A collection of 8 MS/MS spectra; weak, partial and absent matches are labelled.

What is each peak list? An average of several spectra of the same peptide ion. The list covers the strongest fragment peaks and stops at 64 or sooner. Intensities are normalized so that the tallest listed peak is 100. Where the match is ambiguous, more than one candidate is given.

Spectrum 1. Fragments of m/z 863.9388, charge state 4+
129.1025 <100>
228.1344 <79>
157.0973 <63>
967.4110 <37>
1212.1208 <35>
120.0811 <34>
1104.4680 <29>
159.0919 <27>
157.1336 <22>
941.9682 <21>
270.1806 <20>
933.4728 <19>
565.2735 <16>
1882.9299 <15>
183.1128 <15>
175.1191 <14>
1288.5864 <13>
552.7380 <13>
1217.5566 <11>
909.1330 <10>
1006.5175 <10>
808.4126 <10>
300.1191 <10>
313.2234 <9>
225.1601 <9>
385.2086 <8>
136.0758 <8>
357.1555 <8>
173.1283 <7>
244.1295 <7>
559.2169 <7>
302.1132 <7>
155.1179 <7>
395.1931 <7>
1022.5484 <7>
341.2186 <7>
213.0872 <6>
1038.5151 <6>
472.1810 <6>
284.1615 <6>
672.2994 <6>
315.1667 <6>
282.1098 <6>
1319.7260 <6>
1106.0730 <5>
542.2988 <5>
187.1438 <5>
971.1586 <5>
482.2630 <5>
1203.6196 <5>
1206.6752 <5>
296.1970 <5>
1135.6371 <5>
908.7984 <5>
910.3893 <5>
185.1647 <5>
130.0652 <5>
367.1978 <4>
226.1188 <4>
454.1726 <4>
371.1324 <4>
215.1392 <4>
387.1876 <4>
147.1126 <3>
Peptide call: GVALSDWSTLPDSLKPALDAIALHGTEENFER
Chance of being right: 90%
Identified fragments:
129.1025 <100> "a2"
228.1344 <79> "b3"
157.0973 <63> "b2"
967.4110 <37> "?"
1212.1208 <35> "y22(2+)"
120.0811 <34> "imm F"
1104.4680 <29> "?"
159.0919 <27> "imm W"
157.1336 <22> "?"
941.9682 <21> "y17(2+)"
270.1806 <20> "?"
933.4728 <19> "?"
565.2735 <16> "y4"
1882.9299 <15> "y17"
183.1128 <15> "?"
175.1191 <14> "y1"
1288.5864 <13> "?"
552.7380 <13> "?"
1217.5566 <11> "?"
909.1330 <10> "y25(3+)+i"
1006.5175 <10> "?"
808.4126 <10> "y22(3+)"
300.1191 <10> "int PDS"
313.2234 <9> "a4"
225.1601 <9> "?"
385.2086 <8> "?"
136.0758 <8> "?"
357.1555 <8> "?"
173.1283 <7> "?"
244.1295 <7> "?"
559.2169 <7> "?"
302.1132 <7> "int DW"
155.1179 <7> "?"
395.1931 <7> "?"
1022.5484 <7> "?"
341.2186 <7> "b4"
213.0872 <6> "int PD"
1038.5151 <6> "?"
472.1810 <6> "?"
284.1615 <6> "?"
672.2994 <6> "?"
315.1667 <6> "?"
282.1098 <6> "int PDS-H2O"
1319.7260 <6> "?"
1106.0730 <5> "y20(2+)"
542.2988 <5> "?"
187.1438 <5> "int TL-CO"
971.1586 <5> "?"
482.2630 <5> "?"
1203.6196 <5> "?"
1206.6752 <5> "?"
296.1970 <5> "?"
1135.6371 <5> "?"
908.7984 <5> "y25(3+)"
910.3893 <5> "?"
185.1647 <5> "?"
130.0652 <5> "?"
367.1978 <4> "?"
226.1188 <4> "y3(2+)"
454.1726 <4> "?"
371.1324 <4> "?"
215.1392 <4> "int TL"
387.1876 <4> "int ALSD"
147.1126 <3> "?"

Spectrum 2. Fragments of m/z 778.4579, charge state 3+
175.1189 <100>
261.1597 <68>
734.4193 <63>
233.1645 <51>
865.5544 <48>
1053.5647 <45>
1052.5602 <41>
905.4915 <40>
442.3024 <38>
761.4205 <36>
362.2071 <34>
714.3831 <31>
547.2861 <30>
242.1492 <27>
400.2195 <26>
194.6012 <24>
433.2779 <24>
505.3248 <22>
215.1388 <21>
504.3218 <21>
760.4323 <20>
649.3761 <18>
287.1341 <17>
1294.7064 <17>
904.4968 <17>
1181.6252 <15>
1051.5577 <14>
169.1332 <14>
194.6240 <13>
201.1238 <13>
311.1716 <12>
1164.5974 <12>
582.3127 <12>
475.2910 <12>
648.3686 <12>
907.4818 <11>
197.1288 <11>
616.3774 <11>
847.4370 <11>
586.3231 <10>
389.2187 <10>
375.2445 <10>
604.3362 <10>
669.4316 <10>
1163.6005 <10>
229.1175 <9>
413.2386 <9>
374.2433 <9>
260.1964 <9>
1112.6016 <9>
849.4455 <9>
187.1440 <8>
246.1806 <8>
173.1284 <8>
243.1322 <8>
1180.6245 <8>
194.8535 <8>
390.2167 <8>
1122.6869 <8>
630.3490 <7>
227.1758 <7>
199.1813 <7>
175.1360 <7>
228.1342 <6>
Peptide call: GKLWSQILADVSGLPVNIPVVK
Chance of being right: 90%
Taxon: Escherichia coli
Identified fragments:
175.1189 <100> "?"
261.1597 <68> "?"
734.4193 <63> "?"
233.1645 <51> "?"
865.5544 <48> "y8"
1053.5647 <45> "?"
1052.5602 <41> "?"
905.4915 <40> "?"
442.3024 <38> "y4"
761.4205 <36> "?"
362.2071 <34> "?"
714.3831 <31> "?"
547.2861 <30> "?"
242.1492 <27> "?"
400.2195 <26> "?"
194.6012 <24> "?"
433.2779 <24> "y8(2+)"
505.3248 <22> "?"
215.1388 <21> "?"
504.3218 <21> "?"
760.4323 <20> "?"
649.3761 <18> "?"
287.1341 <17> "?"
1294.7064 <17> "?"
904.4968 <17> "?"
1181.6252 <15> "?"
1051.5577 <14> "?"
169.1332 <14> "?"
194.6240 <13> "?"
201.1238 <13> "?"
311.1716 <12> "?"
1164.5974 <12> "?"
582.3127 <12> "?"
475.2910 <12> "?"
648.3686 <12> "?"
907.4818 <11> "?"
197.1288 <11> "?"
616.3774 <11> "?"
847.4370 <11> "?"
586.3231 <10> "?"
389.2187 <10> "?"
375.2445 <10> "?"
604.3362 <10> "?"
669.4316 <10> "y6"
1163.6005 <10> "?"
229.1175 <9> "?"
413.2386 <9> "?"
374.2433 <9> "?"
260.1964 <9> "?"
1112.6016 <9> "b10"
849.4455 <9> "?"
187.1440 <8> "?"
246.1806 <8> "y2"
173.1284 <8> "y3(2+)"
243.1322 <8> "?"
1180.6245 <8> "?"
194.8535 <8> "?"
390.2167 <8> "?"
1122.6869 <8> "y11"
630.3490 <7> "?"
227.1758 <7> "?"
199.1813 <7> "?"
175.1360 <7> "?"
228.1342 <6> "?"

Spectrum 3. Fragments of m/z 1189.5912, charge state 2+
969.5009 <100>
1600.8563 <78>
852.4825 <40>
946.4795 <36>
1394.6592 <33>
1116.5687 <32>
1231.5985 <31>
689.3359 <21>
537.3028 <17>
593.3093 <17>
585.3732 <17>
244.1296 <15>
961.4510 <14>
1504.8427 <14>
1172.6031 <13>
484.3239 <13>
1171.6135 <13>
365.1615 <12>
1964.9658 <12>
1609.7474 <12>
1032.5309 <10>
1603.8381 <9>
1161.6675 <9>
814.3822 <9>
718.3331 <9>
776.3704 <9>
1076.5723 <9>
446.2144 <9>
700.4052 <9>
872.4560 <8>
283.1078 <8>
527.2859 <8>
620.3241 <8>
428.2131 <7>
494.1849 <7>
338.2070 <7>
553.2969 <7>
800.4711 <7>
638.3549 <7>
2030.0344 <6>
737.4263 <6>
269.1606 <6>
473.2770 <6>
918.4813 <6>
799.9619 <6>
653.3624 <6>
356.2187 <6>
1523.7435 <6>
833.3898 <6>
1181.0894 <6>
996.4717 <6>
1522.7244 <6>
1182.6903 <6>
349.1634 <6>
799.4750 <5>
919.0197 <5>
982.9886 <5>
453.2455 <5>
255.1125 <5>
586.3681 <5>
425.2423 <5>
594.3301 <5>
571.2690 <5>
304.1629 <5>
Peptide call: GPGHPLYMTGPAVHVYDGFIHL
Chance of being right: 60%
Identified fragments:
969.5009 <100> "?"
1600.8563 <78> "?"
852.4825 <40> "?"
946.4795 <36> "?"
1394.6592 <33> "?"
1116.5687 <32> "?"
1231.5985 <31> "?"
689.3359 <21> "?"
537.3028 <17> "?"
593.3093 <17> "?"
585.3732 <17> "?"
244.1296 <15> "?"
961.4510 <14> "?"
1504.8427 <14> "?"
1172.6031 <13> "?"
484.3239 <13> "?"
1171.6135 <13> "?"
365.1615 <12> "?"
1964.9658 <12> "?"
1609.7474 <12> "?"
1032.5309 <10> "?"
1603.8381 <9> "?"
1161.6675 <9> "?"
814.3822 <9> "?"
718.3331 <9> "?"
776.3704 <9> "?"
1076.5723 <9> "?"
446.2144 <9> "b5"
700.4052 <9> "?"
872.4560 <8> "?"
283.1078 <8> "?"
527.2859 <8> "?"
620.3241 <8> "?"
428.2131 <7> "b5-H2O"
494.1849 <7> "?"
338.2070 <7> "?"
553.2969 <7> "?"
800.4711 <7> "?"
638.3549 <7> "?"
2030.0344 <6> "y18"
737.4263 <6> "?"
269.1606 <6> "y2"
473.2770 <6> "?"
918.4813 <6> "?"
799.9619 <6> "?"
653.3624 <6> "?"
356.2187 <6> "?"
1523.7435 <6> "?"
833.3898 <6> "?"
1181.0894 <6> "precursor-NH3(2+)"
996.4717 <6> "?"
1522.7244 <6> "?"
1182.6903 <6> "?"
349.1634 <6> "b4"
799.4750 <5> "?"
919.0197 <5> "?"
982.9886 <5> "?"
453.2455 <5> "?"
255.1125 <5> "?"
586.3681 <5> "?"
425.2423 <5> "?"
594.3301 <5> "?"
571.2690 <5> "?"
304.1629 <5> "?"

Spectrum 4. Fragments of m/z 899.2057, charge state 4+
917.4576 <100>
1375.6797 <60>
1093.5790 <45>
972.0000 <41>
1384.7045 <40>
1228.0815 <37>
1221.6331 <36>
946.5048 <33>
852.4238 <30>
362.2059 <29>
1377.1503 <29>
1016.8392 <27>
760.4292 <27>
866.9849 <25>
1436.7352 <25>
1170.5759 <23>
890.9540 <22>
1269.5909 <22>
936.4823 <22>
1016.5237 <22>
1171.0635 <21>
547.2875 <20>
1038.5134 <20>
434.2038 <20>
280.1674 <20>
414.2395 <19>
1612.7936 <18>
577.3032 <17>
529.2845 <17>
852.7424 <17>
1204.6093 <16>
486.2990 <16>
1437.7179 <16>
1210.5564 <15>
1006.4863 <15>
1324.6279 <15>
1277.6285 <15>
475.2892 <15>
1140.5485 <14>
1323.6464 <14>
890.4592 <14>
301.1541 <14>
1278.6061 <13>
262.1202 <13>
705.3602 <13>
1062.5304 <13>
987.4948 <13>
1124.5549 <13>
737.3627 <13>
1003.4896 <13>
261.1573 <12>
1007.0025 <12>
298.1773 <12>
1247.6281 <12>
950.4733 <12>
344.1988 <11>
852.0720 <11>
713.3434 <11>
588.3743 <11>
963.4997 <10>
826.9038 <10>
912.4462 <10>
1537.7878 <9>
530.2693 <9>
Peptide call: GKDLYQFWGDIITN(+0.98)KLNEALAAQGDN(+0.98)VVIN(+0.98)LAS
Chance of being right: 50%
Could also be: GKDLYQFWGDIITNKLN(+0.98)EALAAQGDN(+0.98)VVIN(+0.98)LAS (15%); GKDLYQFWGDIITN(+0.98)KLN(+0.98)EALAAQGDNVVIN(+0.98)LAS (10%); GKDLYQFWGDIITN(+0.98)KLN(+0.98)EALAAQGDN(+0.98)VVINLAS (10%)
Taxon: Escherichia coli
Identified fragments (best match):
917.4576 <100> "?"
1375.6797 <60> "?"
1093.5790 <45> "?"
972.0000 <41> "?"
1384.7045 <40> "?"
1228.0815 <37> "?"
1221.6331 <36> "?"
946.5048 <33> "?"
852.4238 <30> "b7"
362.2059 <29> "?"
1377.1503 <29> "?"
1016.8392 <27> "?"
760.4292 <27> "?"
866.9849 <25> "?"
1436.7352 <25> "b12"
1170.5759 <23> "?"
890.9540 <22> "b15(2+)"
1269.5909 <22> "?"
936.4823 <22> "?"
1016.5237 <22> "?"
1171.0635 <21> "?"
547.2875 <20> "?"
1038.5134 <20> "b8"
434.2038 <20> "?"
280.1674 <20> "?"
414.2395 <19> "b4"
1612.7936 <18> "?"
577.3032 <17> "b5"
529.2845 <17> "?"
852.7424 <17> "?"
1204.6093 <16> "?"
486.2990 <16> "?"
1437.7179 <16> "b12+i"
1210.5564 <15> "b10"
1006.4863 <15> "?"
1324.6279 <15> "b11+i"
1277.6285 <15> "?"
475.2892 <15> "?"
1140.5485 <14> "?"
1323.6464 <14> "b11"
890.4592 <14> "?"
301.1541 <14> "b3"
1278.6061 <13> "?"
262.1202 <13> "?"
705.3602 <13> "b6"
1062.5304 <13> "?"
987.4948 <13> "?"
1124.5549 <13> "?"
737.3627 <13> "?"
1003.4896 <13> "y10"
261.1573 <12> "?"
1007.0025 <12> "?"
298.1773 <12> "?"
1247.6281 <12> "?"
950.4733 <12> "?"
344.1988 <11> "?"
852.0720 <11> "?"
713.3434 <11> "?"
588.3743 <11> "?"
963.4997 <10> "?"
826.9038 <10> "b14(2+)"
912.4462 <10> "?"
1537.7878 <9> "b13"
530.2693 <9> "?"

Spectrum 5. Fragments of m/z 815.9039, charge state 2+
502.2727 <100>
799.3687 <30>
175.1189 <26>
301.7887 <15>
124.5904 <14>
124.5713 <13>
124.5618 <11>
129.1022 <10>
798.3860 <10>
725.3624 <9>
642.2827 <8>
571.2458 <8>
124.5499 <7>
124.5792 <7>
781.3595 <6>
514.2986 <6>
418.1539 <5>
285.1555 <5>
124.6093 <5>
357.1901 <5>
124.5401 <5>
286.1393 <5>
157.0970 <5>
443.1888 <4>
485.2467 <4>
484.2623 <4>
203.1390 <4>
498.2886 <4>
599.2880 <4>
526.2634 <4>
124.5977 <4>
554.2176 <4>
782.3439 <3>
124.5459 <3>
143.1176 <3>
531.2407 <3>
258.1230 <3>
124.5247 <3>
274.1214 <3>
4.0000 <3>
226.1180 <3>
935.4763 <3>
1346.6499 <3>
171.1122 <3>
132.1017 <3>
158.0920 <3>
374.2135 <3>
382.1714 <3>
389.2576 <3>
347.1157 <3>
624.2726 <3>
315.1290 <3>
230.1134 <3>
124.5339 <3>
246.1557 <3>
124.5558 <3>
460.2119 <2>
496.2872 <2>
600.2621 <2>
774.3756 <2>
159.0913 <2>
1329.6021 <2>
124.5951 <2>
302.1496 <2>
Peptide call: GVQTNMVYHGNQVAL
Chance of being right: 90%
Taxon: Escherichia coli
Identified fragments:
502.2727 <100> "?"
799.3687 <30> "?"
175.1189 <26> "?"
301.7887 <15> "?"
124.5904 <14> "?"
124.5713 <13> "?"
124.5618 <11> "?"
129.1022 <10> "a2"
798.3860 <10> "?"
725.3624 <9> "?"
642.2827 <8> "?"
571.2458 <8> "?"
124.5499 <7> "?"
124.5792 <7> "?"
781.3595 <6> "?"
514.2986 <6> "?"
418.1539 <5> "?"
285.1555 <5> "b3"
124.6093 <5> "?"
357.1901 <5> "?"
124.5401 <5> "?"
286.1393 <5> "?"
157.0970 <5> "b2"
443.1888 <4> "?"
485.2467 <4> "?"
484.2623 <4> "?"
203.1390 <4> "y2"
498.2886 <4> "?"
599.2880 <4> "?"
526.2634 <4> "?"
124.5977 <4> "?"
554.2176 <4> "?"
782.3439 <3> "?"
124.5459 <3> "?"
143.1176 <3> "?"
531.2407 <3> "?"
258.1230 <3> "?"
124.5247 <3> "?"
274.1214 <3> "?"
4.0000 <3> "?"
226.1180 <3> "?"
935.4763 <3> "?"
1346.6499 <3> "y12"
171.1122 <3> "?"
132.1017 <3> "y1"
158.0920 <3> "?"
374.2135 <3> "?"
382.1714 <3> "?"
389.2576 <3> "?"
347.1157 <3> "?"
624.2726 <3> "?"
315.1290 <3> "?"
230.1134 <3> "?"
124.5339 <3> "?"
246.1557 <3> "?"
124.5558 <3> "?"
460.2119 <2> "?"
496.2872 <2> "?"
600.2621 <2> "?"
774.3756 <2> "?"
159.0913 <2> "?"
1329.6021 <2> "b12"
124.5951 <2> "?"
302.1496 <2> "?"

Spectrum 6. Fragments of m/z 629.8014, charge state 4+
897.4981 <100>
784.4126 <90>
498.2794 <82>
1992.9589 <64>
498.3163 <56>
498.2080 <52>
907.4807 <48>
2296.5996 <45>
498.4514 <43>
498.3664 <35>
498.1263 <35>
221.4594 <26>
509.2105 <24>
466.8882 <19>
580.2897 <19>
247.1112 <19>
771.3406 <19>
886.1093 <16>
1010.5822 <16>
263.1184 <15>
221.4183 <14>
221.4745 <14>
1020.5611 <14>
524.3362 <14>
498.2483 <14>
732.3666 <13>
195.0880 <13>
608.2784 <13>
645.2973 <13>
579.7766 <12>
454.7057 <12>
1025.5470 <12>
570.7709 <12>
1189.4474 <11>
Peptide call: HGGQEVYHIHMH(+79.97)LLGGRPLGPM
Chance of being right: 99%
Taxon: Escherichia coli
Identified fragments:
897.4981 <100> "y9"
784.4126 <90> "y8"
498.2794 <82> "?"
1992.9589 <64> "?"
498.3163 <56> "?"
498.2080 <52> "?"
907.4807 <48> "?"
2296.5996 <45> "?"
498.4514 <43> "?"
498.3664 <35> "?"
498.1263 <35> "?"
221.4594 <26> "?"
509.2105 <24> "b5"
466.8882 <19> "?"
580.2897 <19> "a6"
247.1112 <19> "y2"
771.3406 <19> "b7"
886.1093 <16> "?"
1010.5822 <16> "y10"
263.1184 <15> "?"
221.4183 <14> "?"
221.4745 <14> "?"
1020.5611 <14> "?"
524.3362 <14> "?"
498.2483 <14> "?"
732.3666 <13> "?"
195.0880 <13> "b2"
608.2784 <13> "b6"
645.2973 <13> "b11(2+)"
579.7766 <12> "b10(2+)"
454.7057 <12> "b8(2+)"
1025.5470 <12> "?"
570.7709 <12> "b10-H2O(2+)"
1189.4474 <11> "?"

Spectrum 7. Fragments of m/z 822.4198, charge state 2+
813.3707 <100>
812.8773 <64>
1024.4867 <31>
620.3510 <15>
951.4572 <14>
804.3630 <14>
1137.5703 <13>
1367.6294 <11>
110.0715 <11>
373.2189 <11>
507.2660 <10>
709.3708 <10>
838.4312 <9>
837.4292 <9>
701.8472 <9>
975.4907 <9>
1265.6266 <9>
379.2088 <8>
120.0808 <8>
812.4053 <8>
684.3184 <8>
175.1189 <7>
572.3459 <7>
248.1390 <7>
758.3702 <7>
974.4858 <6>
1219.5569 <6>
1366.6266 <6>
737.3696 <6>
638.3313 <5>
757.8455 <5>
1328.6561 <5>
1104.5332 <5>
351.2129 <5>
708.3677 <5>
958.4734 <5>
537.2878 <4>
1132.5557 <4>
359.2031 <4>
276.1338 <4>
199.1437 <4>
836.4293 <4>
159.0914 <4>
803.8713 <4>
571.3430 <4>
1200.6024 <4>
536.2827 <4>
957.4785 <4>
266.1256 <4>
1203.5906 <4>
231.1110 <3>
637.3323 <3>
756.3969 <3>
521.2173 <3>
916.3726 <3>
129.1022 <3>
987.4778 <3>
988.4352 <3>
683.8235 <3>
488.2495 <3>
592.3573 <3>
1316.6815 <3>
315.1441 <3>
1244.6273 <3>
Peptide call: GIAHQLPDMSSGFRK
Chance of being right: 99%
Taxon: Escherichia coli
Identified fragments:
813.3707 <100> "?"
812.8773 <64> "?"
1024.4867 <31> "y9"
620.3510 <15> "b6"
951.4572 <14> "?"
804.3630 <14> "?"
1137.5703 <13> "?"
1367.6294 <11> "?"
110.0715 <11> "imm H"
373.2189 <11> "?"
507.2660 <10> "b5"
709.3708 <10> "?"
838.4312 <9> "?"
837.4292 <9> "?"
701.8472 <9> "y12(2+)"
975.4907 <9> "?"
1265.6266 <9> "y11"
379.2088 <8> "b4"
120.0808 <8> "imm F"
812.4053 <8> "y7"
684.3184 <8> "?"
175.1189 <7> "?"
572.3459 <7> "?"
248.1390 <7> "?"
758.3702 <7> "?"
974.4858 <6> "?"
1219.5569 <6> "?"
1366.6266 <6> "?"
737.3696 <6> "y13(2+)"
638.3313 <5> "?"
757.8455 <5> "?"
1328.6561 <5> "?"
1104.5332 <5> "?"
351.2129 <5> "a4"
708.3677 <5> "?"
958.4734 <5> "?"
537.2878 <4> "?"
1132.5557 <4> "?"
359.2031 <4> "b7(2+)"
276.1338 <4> "?"
199.1437 <4> "?"
836.4293 <4> "?"
159.0914 <4> "?"
803.8713 <4> "?"
571.3430 <4> "?"
1200.6024 <4> "?"
536.2827 <4> "?"
957.4785 <4> "?"
266.1256 <4> "?"
1203.5906 <4> "?"
231.1110 <3> "?"
637.3323 <3> "?"
756.3969 <3> "?"
521.2173 <3> "?"
916.3726 <3> "?"
129.1022 <3> "y1-H2O"
987.4778 <3> "?"
988.4352 <3> "?"
683.8235 <3> "?"
488.2495 <3> "?"
592.3573 <3> "a6"
1316.6815 <3> "?"
315.1441 <3> "?"
1244.6273 <3> "?"

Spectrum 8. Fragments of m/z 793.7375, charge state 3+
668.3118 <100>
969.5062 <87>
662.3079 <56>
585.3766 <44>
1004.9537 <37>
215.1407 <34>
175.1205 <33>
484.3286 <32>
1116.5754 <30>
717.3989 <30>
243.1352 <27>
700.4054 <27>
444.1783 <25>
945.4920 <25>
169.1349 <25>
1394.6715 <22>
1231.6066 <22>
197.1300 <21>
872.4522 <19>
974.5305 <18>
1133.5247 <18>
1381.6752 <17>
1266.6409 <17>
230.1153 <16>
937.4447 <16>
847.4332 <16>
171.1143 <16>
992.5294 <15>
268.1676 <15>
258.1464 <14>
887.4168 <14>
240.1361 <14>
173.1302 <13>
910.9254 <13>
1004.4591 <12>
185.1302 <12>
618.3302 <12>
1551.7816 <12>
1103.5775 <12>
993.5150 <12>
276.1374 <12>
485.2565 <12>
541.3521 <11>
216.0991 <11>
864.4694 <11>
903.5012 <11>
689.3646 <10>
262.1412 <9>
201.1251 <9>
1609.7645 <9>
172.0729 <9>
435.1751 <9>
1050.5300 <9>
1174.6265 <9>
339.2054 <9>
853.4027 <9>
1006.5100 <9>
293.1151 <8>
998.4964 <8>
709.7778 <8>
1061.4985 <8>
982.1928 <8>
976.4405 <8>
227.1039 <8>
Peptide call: GWKEGTLPEIAFINSTSWTNK
Chance of being right: 60%
Identified fragments:
668.3118 <100> "?"
969.5062 <87> "?"
662.3079 <56> "?"
585.3766 <44> "?"
1004.9537 <37> "?"
215.1407 <34> "?"
175.1205 <33> "?"
484.3286 <32> "?"
1116.5754 <30> "?"
717.3989 <30> "?"
243.1352 <27> "?"
700.4054 <27> "?"
444.1783 <25> "?"
945.4920 <25> "?"
169.1349 <25> "?"
1394.6715 <22> "?"
1231.6066 <22> "?"
197.1300 <21> "?"
872.4522 <19> "?"
974.5305 <18> "?"
1133.5247 <18> "?"
1381.6752 <17> "y12"
1266.6409 <17> "?"
230.1153 <16> "?"
937.4447 <16> "y8"
847.4332 <16> "?"
171.1143 <16> "?"
992.5294 <15> "?"
268.1676 <15> "?"
258.1464 <14> "?"
887.4168 <14> "?"
240.1361 <14> "?"
173.1302 <13> "?"
910.9254 <13> "?"
1004.4591 <12> "?"
185.1302 <12> "?"
618.3302 <12> "?"
1551.7816 <12> "?"
1103.5775 <12> "?"
993.5150 <12> "?"
276.1374 <12> "?"
485.2565 <12> "?"
541.3521 <11> "?"
216.0991 <11> "?"
864.4694 <11> "b16-NH3(2+)"
903.5012 <11> "?"
689.3646 <10> "?"
262.1412 <9> "?"
201.1251 <9> "?"
1609.7645 <9> "?"
172.0729 <9> "?"
435.1751 <9> "?"
1050.5300 <9> "y9"
1174.6265 <9> "?"
339.2054 <9> "?"
853.4027 <9> "?"
1006.5100 <9> "?"
293.1151 <8> "?"
998.4964 <8> "b9"
709.7778 <8> "?"
1061.4985 <8> "?"
982.1928 <8> "?"
976.4405 <8> "?"
227.1039 <8> "?"

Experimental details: The material is from Escherichia coli. The fragments were produced by HCD.